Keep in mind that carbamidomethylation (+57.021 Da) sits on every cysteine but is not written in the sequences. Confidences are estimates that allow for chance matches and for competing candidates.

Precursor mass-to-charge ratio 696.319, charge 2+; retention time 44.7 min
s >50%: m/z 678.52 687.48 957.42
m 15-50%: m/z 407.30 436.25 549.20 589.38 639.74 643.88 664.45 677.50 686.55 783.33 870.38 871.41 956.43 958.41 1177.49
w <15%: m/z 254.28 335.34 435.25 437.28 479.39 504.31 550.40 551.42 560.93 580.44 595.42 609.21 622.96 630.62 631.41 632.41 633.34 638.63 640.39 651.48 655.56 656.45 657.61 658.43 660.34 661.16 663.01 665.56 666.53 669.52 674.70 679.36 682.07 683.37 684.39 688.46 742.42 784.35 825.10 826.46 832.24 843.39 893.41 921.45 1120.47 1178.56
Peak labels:
y2 335.34
y3 436.25
y4 549.20
y6 783.33
y7 870.38
y8 957.42
y8^2 479.39
y9 1120.47
y9^2 560.93
y10 1177.49
y10^2 589.38
y11^2 639.74
b4 435.25
b6 609.21
b8 843.39
b9 956.43
y10-H2O^2 580.44
b3-H2O 254.28
b5-H2O 504.31
a4 407.30
parent-H2O^2 687.48
y3 13C 437.28
y4 13C 550.40
y6 13C 784.35
y7 13C 871.41
y8 13C 958.41
y10 13C 1178.56
Rank 1: LTGYSSSM[+15.9949]ITCR
Confidence: 0.99
Not ruled out: none
Modifications: oxidation on M8 | Molecular formula: C56H94N16O21S2 | Calculated mass: 1390.6221 Da | Explained intensity: 59% | Bond coverage: 9 of 11 | Measured neutral mass: 1390.623 Da | Residues whose order the peaks leave open: S7-M8, C11-R12

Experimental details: Sample source (organism): Magallana gigas. Digest: trypsin. Fragment ions were generated by CID. Fragment tolerance: 0.5 m/z.